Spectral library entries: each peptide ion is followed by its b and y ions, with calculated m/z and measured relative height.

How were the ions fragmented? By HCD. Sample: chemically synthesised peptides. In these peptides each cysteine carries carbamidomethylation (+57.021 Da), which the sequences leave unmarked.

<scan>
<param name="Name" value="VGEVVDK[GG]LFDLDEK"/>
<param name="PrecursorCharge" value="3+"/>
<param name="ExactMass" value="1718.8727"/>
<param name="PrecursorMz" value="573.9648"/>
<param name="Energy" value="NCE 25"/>
<Mz>147.113 157.097 276.155 286.140 383.685 385.208 391.182 421.224 440.227 477.766 484.277 504.266 551.301 561.295 599.304 608.814 618.809 619.293 668.343 717.877 722.870 766.362 782.399 810.909 841.441 879.446 954.525 1121.584 1236.611 1335.679</Mz>
<rel>50 310 240 480 120 310 120 30 40 40 140 190 20 160 80 30 230 589 470 310 30 739 320 999 90 180 80 30 70 30</rel>
<ann>"y1" "b2" "y2" "b3" "y6^2" "b4" "y3" "b7^2" "y7^2" "b8^2" "b5" "y4" "b9^2" "y8^2" "b6" "b10^2" "y9^2" "y5" "y10^2" "y11^2" "b12^2" "y6" "y12^2" "y13^2" "b7" "y7" "b8" "y8" "y9" "y10"</ann>
</scan>

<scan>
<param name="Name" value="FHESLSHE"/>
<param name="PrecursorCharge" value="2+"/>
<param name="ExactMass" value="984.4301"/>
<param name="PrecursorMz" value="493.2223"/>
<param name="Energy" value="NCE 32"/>
<Mz>148.060 285.135 372.151 414.177 419.696 485.235 501.209 572.267 614.293 701.325 838.384</Mz>
<rel>40 779 250 200 999 50 50 300 40 629 50</rel>
<ann>"y1" "b2" "y3" "b3" "b7^2" "y4" "b4" "y5" "b5" "b6" "b7"</ann>
</scan>

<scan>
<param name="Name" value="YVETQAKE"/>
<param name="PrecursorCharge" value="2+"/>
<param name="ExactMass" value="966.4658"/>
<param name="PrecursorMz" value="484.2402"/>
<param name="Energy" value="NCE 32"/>
<Mz>148.060 263.139 276.155 347.193 392.182 475.251 576.299 705.341 804.410</Mz>
<rel>40 310 300 260 40 100 280 999 290</rel>
<ann>"y1" "b2" "y2" "y3" "b3" "y4" "y5" "y6" "y7"</ann>
</scan>

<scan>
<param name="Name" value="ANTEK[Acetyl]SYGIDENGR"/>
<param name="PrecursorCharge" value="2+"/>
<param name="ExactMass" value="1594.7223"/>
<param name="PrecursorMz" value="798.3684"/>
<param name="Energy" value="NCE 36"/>
<Mz>175.119 186.087 232.140 287.135 346.183 416.178 475.226 590.253 655.305 703.337 760.358 923.422 1010.454 1180.559 1309.602 1410.650</Mz>
<rel>100 240 80 150 200 30 480 320 10 120 689 549 999 490 140 40</rel>
<ann>"y1" "b2" "y2" "b3" "y3" "b4" "y4" "y5" "y11^2" "y6" "y7" "y8" "y9" "y10" "y11" "y12"</ann>
</scan>

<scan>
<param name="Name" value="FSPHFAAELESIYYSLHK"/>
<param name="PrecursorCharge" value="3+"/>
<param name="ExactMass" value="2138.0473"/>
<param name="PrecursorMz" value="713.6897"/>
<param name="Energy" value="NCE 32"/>
<Mz>147.113 235.113 284.172 397.256 405.711 444.206 462.253 469.219 484.288 500.748 505.769 565.269 608.785 616.288 626.832 647.351 665.327 687.325 691.354 758.362 762.391 810.414 835.925 887.405 904.454 923.499 952.981 1000.489 1010.531 1129.531 1139.573 1216.563 1252.657 1329.647</Mz>
<rel>100 110 320 70 190 50 60 80 290 90 90 80 80 70 20 549 50 100 10 130 30 999 40 470 70 190 70 200 430 100 150 120 20 10</rel>
<ann>"y1" "b4^2" "y2" "y3" "y6^2" "b8^2" "y7^2" "b4" "y4" "b9^2" "y8^2" "b10^2" "b11^2" "b5" "y10^2" "y5" "b12^2" "b6" "y11^2" "b7" "y13^2" "y6" "y14^2" "b8" "y15^2" "y7" "y16^2" "b9" "y8" "b10" "y9" "b11" "y10" "b12"</ann>
</scan>

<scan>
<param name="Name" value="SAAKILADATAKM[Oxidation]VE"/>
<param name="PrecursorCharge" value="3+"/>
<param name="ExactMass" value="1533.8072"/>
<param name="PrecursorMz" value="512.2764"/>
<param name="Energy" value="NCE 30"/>
<Mz>159.076 230.114 292.692 328.211 358.208 383.194 385.724 421.243 471.293 471.766 571.332 584.377 593.296 653.358 655.414 688.876 694.344 765.381 770.441 841.478 880.408 942.525 951.445 1064.529</Mz>
<rel>999 160 70 80 250 50 210 70 679 40 30 759 290 30 390 140 320 140 609 210 110 260 80 30</rel>
<ann>"b2" "b3" "b6^2" "b7^2" "b4" "y7^2" "b8^2" "b9^2" "b5" "b10^2" "b12^2" "b6" "y5" "y12^2" "b7" "y13^2" "y6" "y7" "b8" "b9" "y8" "b10" "y9" "y10"</ann>
</scan>

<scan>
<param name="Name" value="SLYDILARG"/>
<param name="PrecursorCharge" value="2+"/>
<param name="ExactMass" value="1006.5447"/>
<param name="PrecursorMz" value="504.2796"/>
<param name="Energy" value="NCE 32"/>
<Mz>201.123 232.140 303.178 364.187 404.222 416.262 479.214 529.346 644.373 807.436</Mz>
<rel>250 20 120 30 10 290 40 460 619 999</rel>
<ann>"b2" "y2" "y3" "b3" "y7^2" "y4" "b4" "y5" "y6" "y7"</ann>
</scan>

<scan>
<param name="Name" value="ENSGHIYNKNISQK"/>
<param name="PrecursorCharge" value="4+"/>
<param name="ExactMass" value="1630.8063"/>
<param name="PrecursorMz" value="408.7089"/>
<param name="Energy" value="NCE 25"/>
<Mz>147.113 238.147 244.093 275.171 295.169 359.216 362.203 369.877 415.563 416.238 434.570 463.581 475.287 497.769 501.595 554.311 589.330 622.841 651.352 694.868 717.425 831.468</Mz>
<rel>120 10 10 40 30 70 380 10 160 260 490 999 220 320 120 210 250 40 40 50 20 10</rel>
<ann>"y1" "y4^2" "b2" "y2" "y5^2" "y6^2" "y3" "y9^3" "y10^3" "y7^2" "y11^3" "y12^3" "y4" "y8^2" "y13^3" "y9^2" "y5" "y10^2" "y11^2" "y12^2" "y6" "y7"</ann>
</scan>

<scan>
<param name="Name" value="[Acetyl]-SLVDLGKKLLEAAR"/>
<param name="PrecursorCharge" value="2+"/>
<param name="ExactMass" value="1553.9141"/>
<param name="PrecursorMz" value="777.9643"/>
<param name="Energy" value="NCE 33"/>
<Mz>175.119 243.134 246.156 317.193 342.202 400.753 446.236 457.229 464.801 493.311 549.853 559.320 570.313 607.367 627.335 656.901 672.404 713.443 800.499 883.525 928.594 985.615 996.609 1098.699 1109.693 1213.726 1238.735 1312.795</Mz>
<rel>260 410 50 290 519 30 170 490 70 170 629 260 70 320 40 340 509 140 689 90 240 999 100 280 40 609 30 90</rel>
<ann>"y1" "b2" "y2" "y3" "b3" "y7^2" "y4" "b4" "y8^2" "y9^2" "y10^2" "y5" "b5" "y11^2" "b6" "y12^2" "y6" "y13^2" "y7" "b8" "y8" "y9" "b9" "y10" "b10" "y11" "b11" "y12"</ann>
</scan>

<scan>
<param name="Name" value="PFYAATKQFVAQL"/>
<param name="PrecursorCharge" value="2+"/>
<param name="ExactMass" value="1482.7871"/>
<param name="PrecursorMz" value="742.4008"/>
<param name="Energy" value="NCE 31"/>
<Mz>132.102 245.128 260.160 331.198 408.192 430.266 454.237 479.229 503.290 527.771 550.266 577.306 612.824 651.314 676.854 705.393 779.409 833.488 907.467 934.536 1005.573 1054.536 1076.610 1153.604 1224.641 1239.673 1386.742</Mz>
<rel>50 999 180 100 480 10 30 270 110 60 220 50 40 140 20 30 70 70 110 100 90 160 110 150 130 140 30</rel>
<ann>"y1" "b2" "y2" "y3" "b3" "y4" "b8^2" "b4" "y9^2" "b9^2" "b5" "b10^2" "b11^2" "b6" "b12^2" "y6" "b7" "y7" "b8" "y8" "y9" "b9" "y10" "b10" "b11" "y11" "y12"</ann>
</scan>

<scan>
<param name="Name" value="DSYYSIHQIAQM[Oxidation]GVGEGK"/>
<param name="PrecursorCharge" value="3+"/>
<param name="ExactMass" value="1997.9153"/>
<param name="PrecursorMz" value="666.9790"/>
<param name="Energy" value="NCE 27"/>
<Mz>147.113 203.066 204.134 366.130 390.198 411.195 446.713 529.193 546.288 554.259 567.285 635.814 692.356 693.324 735.872 805.369 817.404 821.382 892.419 898.935 994.427 1005.503 1107.510 1133.562 1178.548</Mz>
<rel>91 159 136 136 204 45 23 45 182 23 23 204 114 227 500 45 999 159 272 409 91 91 68 45 68</rel>
<ann>"y1" "b2" "y2" "b3" "y4" "y8^2" "y9^2" "b4" "y6" "b9^2" "y11^2" "y12^2" "y13^2" "y7" "y14^2" "b14^2" "y15^2" "y8" "y9" "y16^2" "b8" "y10" "b9" "y11" "b10"</ann>
</scan>